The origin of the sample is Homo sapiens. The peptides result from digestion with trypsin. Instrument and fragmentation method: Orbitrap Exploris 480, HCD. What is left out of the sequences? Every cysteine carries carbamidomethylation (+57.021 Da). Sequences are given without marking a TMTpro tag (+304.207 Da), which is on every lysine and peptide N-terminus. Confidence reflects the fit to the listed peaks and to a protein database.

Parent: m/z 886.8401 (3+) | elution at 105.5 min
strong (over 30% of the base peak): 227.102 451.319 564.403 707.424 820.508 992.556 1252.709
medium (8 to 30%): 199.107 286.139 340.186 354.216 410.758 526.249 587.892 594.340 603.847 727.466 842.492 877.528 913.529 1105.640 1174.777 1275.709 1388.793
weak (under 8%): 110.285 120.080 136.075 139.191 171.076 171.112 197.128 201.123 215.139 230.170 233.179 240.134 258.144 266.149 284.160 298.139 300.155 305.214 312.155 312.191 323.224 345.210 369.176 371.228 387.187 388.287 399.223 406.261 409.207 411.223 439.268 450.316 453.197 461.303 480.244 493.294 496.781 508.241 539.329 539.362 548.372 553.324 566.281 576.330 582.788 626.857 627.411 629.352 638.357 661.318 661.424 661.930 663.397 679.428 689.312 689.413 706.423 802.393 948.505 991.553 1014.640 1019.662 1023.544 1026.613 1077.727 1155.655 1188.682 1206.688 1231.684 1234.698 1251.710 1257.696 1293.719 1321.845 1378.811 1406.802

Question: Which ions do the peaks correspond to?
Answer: 451.319: y1 | 564.403: y2 | 727.466: y3 | 842.492: y4 | 913.529: y5 | 1026.613: y6 | 1155.655: y7 | 1252.709: y8 | 626.857: y8^2 | 406.261: b1 | 493.294: b2 | 594.340: b3 | 707.424: b4 | 820.508: b5 | 877.528: b6 | 992.556: b7 | 1105.640: b8 | 1206.688: b9 | 1293.719: b10 | 1406.802: b11 | 1234.698: y8-18 | 576.330: b3-18 | 689.413: b4-18 | 1188.682: b9-18 | 1275.709: b10-18 | 1388.793: b11-18 | 679.428: a4 | 1378.811: a11 | 171.112: LG internal | 197.128: TI-18 internal | 199.107: PE-28 internal | 201.123: SI internal | 215.139: TI internal | 227.102: PE internal | 286.139: LGD internal | 300.155: LAD internal | 340.186: IPE internal | 387.187: GDIT internal | 399.223: ILGD internal | 411.223: PELA internal | 526.249: PELAD internal | 689.312: PELADY internal | 136.075: immonium Y | 305.214: whole tag

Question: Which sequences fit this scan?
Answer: TSTILGDITSIPELADYIK
Posterior probability: 99%